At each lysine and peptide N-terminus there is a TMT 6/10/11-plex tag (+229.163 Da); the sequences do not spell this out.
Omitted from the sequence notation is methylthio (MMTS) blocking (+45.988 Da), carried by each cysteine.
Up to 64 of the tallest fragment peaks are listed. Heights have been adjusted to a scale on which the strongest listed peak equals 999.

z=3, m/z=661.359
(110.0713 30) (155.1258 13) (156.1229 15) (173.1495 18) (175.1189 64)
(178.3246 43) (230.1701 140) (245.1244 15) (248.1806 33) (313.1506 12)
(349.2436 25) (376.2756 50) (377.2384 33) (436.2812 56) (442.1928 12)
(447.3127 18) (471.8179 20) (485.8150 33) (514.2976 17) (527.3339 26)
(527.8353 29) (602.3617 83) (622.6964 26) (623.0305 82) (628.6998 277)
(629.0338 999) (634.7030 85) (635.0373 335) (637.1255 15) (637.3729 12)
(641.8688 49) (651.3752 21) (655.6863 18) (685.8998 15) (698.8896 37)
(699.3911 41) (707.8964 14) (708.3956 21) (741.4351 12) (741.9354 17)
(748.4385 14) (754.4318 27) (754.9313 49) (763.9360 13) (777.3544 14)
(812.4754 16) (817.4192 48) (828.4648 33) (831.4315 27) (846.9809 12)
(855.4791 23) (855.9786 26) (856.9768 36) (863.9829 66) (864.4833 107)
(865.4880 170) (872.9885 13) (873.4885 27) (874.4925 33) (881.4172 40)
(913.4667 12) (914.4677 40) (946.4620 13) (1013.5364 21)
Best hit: FHKVT(ph)NDNLLSR (high, 99%)
Molecular formula: C79[13C]8H143N22[15N]2O26P; Calculated monoisotopic mass: 1981.0552 Da; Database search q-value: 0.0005; Source protein: Titin (Ttn, A2ASS6)
Assignments: imm(H) (110.0713), y1 (175.1189), cleaved tag (230.1701), y2-17 (245.1244), a1 (349.2436), b1 (377.2384), b3^2 (436.2812), b4^2 (485.8150), b2 (514.2976), b5-98^2 (527.3339), b5-98^2+i (527.8353), y5 (602.3617), precursor-98^3 (628.6998), b7-98^2 (641.8688), precursor-17^3 (655.6863), y10-98^2 (685.8998), b8-98^2 (698.8896), b8-98^2+i (699.3911), y11-98^2 (754.4318), y11-98^2+i (754.9313), y7 (831.4315), y8-98 (914.4677), y9-98 (1013.5364)

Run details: Organism(s): Mus musculus. The sample: strain: C57BL/6J; material: quadriceps muscle; extract: TiO2 phosphopeptide enrichment (acetyl-lysine flow-through); sex: male; mixed groups: young, aged, aged + Corylin, pooled reference. Digested with trypsin. The spectra were recorded on Orbitrap Fusion Lumos.